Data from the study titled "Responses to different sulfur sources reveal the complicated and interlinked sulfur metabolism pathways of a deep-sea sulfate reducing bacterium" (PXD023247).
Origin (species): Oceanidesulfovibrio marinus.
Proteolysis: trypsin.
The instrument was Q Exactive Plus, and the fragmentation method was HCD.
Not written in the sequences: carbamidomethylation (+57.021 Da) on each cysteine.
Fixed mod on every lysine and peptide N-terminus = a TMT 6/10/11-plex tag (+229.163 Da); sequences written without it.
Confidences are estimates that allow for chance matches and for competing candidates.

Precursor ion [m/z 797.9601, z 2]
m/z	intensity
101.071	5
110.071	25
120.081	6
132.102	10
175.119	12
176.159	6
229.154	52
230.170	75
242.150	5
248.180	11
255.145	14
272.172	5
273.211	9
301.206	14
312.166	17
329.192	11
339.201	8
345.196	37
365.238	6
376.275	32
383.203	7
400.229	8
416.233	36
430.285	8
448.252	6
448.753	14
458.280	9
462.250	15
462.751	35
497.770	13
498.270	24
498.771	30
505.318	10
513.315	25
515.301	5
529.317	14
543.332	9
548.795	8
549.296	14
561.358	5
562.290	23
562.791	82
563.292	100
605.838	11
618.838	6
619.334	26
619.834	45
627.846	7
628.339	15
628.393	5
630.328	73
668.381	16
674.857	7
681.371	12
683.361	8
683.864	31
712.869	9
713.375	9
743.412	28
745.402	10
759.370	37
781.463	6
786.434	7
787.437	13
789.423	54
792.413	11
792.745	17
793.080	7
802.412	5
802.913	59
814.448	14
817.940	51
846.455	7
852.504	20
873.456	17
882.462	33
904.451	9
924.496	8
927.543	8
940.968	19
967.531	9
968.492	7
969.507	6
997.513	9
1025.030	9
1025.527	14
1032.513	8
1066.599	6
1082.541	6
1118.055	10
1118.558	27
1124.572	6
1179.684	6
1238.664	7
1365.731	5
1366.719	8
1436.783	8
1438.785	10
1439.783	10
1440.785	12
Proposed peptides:
1) ADIVDAIYEK (90%)
Molecular formula: C67[13C]8H121N13[15N]2O22 | Theoretical neutral mass: 1593.9020 Da | Precursor error: +2.3 ppm | Intensity explained: 18% | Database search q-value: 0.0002 | Organism: Oceanidesulfovibrio marinus | Measured neutral mass: 1593.906 Da
Peak assignments:
376.275,y1 +K
505.318,y2 +E
668.381,y3 +Y
781.463,y4 +I
852.504,y5 +A
967.531,y6 +D
1066.599,y7 +V
1179.684,y8 +I
301.206,b1 +A
416.233,b2 +D
529.317,b3 +I
628.393,b4 +V
743.412,b5 +D
814.448,b6 +A
927.543,b7 +I
273.211,a1
230.170,intact tag